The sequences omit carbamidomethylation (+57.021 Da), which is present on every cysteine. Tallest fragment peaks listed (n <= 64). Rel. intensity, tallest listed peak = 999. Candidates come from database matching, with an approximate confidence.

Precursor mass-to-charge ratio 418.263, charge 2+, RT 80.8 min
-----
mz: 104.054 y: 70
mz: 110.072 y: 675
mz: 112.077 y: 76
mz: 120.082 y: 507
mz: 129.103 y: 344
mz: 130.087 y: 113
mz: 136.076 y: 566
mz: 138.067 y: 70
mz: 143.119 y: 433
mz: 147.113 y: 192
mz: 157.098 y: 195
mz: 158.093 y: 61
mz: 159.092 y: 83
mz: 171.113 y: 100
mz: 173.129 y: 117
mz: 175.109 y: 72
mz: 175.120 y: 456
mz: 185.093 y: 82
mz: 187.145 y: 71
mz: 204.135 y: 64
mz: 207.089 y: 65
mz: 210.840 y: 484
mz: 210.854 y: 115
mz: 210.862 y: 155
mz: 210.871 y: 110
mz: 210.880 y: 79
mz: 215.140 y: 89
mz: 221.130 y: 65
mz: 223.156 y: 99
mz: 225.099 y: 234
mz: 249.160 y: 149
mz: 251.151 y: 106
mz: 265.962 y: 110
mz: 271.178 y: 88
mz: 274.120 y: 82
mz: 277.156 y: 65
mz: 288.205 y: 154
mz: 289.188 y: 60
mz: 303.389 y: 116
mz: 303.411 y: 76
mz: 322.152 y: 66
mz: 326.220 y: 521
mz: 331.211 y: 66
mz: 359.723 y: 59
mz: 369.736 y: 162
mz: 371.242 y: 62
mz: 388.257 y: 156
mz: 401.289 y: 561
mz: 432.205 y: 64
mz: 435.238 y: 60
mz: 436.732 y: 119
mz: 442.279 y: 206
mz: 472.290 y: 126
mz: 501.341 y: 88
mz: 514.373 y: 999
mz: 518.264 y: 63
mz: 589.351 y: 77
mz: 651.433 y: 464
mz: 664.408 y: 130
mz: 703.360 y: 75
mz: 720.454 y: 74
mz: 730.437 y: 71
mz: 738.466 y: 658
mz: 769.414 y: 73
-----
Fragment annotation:
y(1) +R 175.120
y(2) +L 288.205
y(3) +I 401.289
y(4) +I 514.373
b(2) +SH 225.099
b(3) +P 322.152
b(4) +I 435.238
y(1)-NH3 158.093
y(2)-NH3 271.178
b(2)-H2O 207.089
imm. H 110.072
ID: SHPIILR [firm, 98%]
Formula: C38H66N12O9
Monoisotopic mass: 834.5076 Da
Matched intensity: 29%
Bonds covered: 5 of 6
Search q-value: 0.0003
Protein: Tyrosine-protein phosphatase Lar (Lar, P16621)
Stretches of unproven order: S1-H2

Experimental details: The sample material stems from Drosophila melanogaster. Protease: trypsin. The fragments were produced by HCD.